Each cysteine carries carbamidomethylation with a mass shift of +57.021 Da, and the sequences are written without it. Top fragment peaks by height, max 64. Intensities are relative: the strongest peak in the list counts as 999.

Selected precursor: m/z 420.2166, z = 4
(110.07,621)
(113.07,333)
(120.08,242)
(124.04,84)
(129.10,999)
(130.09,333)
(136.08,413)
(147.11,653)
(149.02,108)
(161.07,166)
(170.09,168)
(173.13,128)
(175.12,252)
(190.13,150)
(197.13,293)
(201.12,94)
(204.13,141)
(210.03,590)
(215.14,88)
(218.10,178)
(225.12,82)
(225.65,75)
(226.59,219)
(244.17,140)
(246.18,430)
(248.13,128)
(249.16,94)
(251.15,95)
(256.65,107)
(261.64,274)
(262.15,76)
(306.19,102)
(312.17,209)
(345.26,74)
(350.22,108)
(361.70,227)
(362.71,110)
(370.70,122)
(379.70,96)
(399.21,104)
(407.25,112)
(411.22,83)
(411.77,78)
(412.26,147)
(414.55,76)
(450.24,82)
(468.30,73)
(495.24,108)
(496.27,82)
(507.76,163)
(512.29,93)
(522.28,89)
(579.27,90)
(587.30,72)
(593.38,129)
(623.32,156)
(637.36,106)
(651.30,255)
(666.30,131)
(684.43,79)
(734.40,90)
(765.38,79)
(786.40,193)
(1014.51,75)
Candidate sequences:
#1 RHSNIPAHVSPCFR, 90%
Molecular formula: C72H112N26O19S; Calculated monoisotopic mass: 1676.8318 Da; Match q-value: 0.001; Neutral mass: 1676.837 Da; Order not fixed by the main ion series: R1-N4, I5-H8, P11-F13
Fragment annotation: imm. H 110.07, imm. F 120.08, y1 175.12, b4(2+) 248.13, b7-18(2+) 379.70, b4 495.24, y4 579.27, y5 666.30, y6 765.38

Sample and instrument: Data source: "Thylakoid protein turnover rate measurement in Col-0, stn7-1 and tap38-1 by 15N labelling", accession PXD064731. The material is from Arabidopsis thaliana. Sample details: strain: Col-0; genotype: wild type; treatment: 15N metabolic labelling. Protein cleavage by trypsin. Mass spectrometer Orbitrap Exploris 240, fragmentation HCD.